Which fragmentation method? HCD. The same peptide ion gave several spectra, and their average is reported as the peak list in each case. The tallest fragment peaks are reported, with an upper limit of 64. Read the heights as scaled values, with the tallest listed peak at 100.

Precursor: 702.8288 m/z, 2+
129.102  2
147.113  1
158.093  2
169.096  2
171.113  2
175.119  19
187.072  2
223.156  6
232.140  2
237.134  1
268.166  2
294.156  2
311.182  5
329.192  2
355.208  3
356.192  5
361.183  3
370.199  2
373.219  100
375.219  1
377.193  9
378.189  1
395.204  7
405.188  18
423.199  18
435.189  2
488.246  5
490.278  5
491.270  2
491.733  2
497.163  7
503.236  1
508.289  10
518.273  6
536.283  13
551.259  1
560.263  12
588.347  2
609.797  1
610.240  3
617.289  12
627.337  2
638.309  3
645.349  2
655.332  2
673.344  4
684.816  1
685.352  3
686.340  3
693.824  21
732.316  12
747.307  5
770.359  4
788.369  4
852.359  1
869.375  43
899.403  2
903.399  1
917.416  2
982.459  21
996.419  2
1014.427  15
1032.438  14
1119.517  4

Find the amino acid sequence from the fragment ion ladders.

The neutral mass is 1403.643 Da for the 2+ precursor at m/z 702.8288.

Here is the y series, read from the C-terminus and starting from water plus a proton (19.018):
y1 175.119: +156.101 = R
y3 373.219: +198.100 = maybe P + T; order not shown
y4 488.246: +115.027 = D
y5 617.289: +129.043 = E
y6 732.316: +115.027 = D
y7 869.375: +137.059 = H
y8 982.459: +113.084 = L/I
y9 1119.517: +137.058 = H
Gap from the last y ion to MH+: 285.13 = maybe E + R, or V + W; order not shown

b ladder (N-terminus first), start = proton (1.007):
b 187.072: +186.065 = maybe W, or A + D, or E + G; order not shown
b 423.199: +236.127 = maybe H + V; order not shown
b 536.283: +113.084 = L/I
b 673.344: +137.061 = H
b 788.369: +115.025 = D
b 917.416: +129.047 = E
b 1032.438: +115.022 = D
Difference between MH+ less water and the last b ion: 354.20 = a stretch of undetermined residues

Across the two ladders, b 187.072 to the complement of y 1119.517: 99.07 = V

Result: [186.065]VHLHDED[198.100]R, incomplete where a mass is shown. I and L are not distinguished.

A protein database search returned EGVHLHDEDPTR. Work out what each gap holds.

EG weighs 186.064, for the gap of 186.065.
PT weighs 198.100, for the gap of 198.100.
Calculated mass 1403.643 Da; observed 1403.643 Da.

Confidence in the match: near certain
Annotation: 158.093 y1-NH3, 175.119 y1, 187.072 b2, 237.134 VH internal, 294.156 GVH internal, 355.208 y3-H2O, 356.192 y3-NH3, 373.219 y3, 395.204 a4, 405.188 b4-H2O, 423.199 b4, 435.189 y7^2+, 488.246 y4, 491.733 y8^2+, 497.163 HDED internal, 503.236 HLHD internal, 508.289 a5, 518.273 b5-H2O, 536.283 b5, 551.259 y9-H2O^2+, 560.263 y9^2+, 609.797 y10^2+, 617.289 y5, 638.309 y11^2+, 645.349 a6, 655.332 b6-H2O, 673.344 b6, 693.824 p-H2O^2+, 732.316 y6, 770.359 b7-H2O, 788.369 b7, 869.375 y7, 899.403 b8-H2O, 917.416 b8, 982.459 y8, 1014.427 b9-H2O, 1032.438 b9, 1119.517 y9